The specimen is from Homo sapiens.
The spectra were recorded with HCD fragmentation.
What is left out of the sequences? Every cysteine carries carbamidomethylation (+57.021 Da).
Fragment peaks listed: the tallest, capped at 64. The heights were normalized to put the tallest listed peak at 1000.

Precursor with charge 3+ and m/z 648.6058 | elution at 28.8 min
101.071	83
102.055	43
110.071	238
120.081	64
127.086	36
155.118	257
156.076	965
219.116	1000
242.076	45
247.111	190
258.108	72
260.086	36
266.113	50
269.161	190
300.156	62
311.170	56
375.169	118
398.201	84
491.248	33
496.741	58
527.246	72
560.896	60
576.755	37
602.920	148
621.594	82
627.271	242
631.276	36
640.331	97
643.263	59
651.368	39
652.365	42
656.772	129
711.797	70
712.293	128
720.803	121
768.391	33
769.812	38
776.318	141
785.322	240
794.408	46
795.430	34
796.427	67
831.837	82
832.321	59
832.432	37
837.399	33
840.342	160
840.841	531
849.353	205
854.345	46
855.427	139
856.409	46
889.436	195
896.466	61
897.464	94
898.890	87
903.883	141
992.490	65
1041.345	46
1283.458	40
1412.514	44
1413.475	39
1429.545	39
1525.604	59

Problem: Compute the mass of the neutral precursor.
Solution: Mass (neutral) 1942.796 Da, computed as (m/z − 1.00728) × 3.

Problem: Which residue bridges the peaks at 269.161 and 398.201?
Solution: They sit 129.040 apart, and that matches glutamate (E) (residue mass 129.043).

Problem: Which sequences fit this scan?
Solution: M[Oxidation]VQEQCCHSQLEELH
Match probability: 99%
Alternatives: none in contention

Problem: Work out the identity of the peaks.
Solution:
156.076  y1+
269.161  y2+
398.201  y3+
527.246  y4+
640.331  y5+
768.391  y6+
855.427  y7+
992.490  y8+
496.741  y8++
576.755  y9++
656.772  y10++
720.803  y11++
785.322  y12++
849.353  y13++
898.890  y14++
247.111  b2+
375.169  b3+
837.399  y7-H2O+
711.797  y11-H2O++
712.293  y11-NH3++
776.318  y12-H2O++
840.342  y13-H2O++
840.841  y13-NH3++
311.170  b3-CH4SO+
219.116  a2+
627.271  parent-CH4SO+++
258.108  QE internal
101.071  immonium Q
102.055  immonium E
110.071  immonium H

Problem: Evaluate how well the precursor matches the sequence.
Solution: With a calculated m/z of 648.6063, the error comes to -0.8 ppm.

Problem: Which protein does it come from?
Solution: Fibulin-1 (FBLN1, P23142), residues 63 to 77.

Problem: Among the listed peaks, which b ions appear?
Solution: b2 and b3.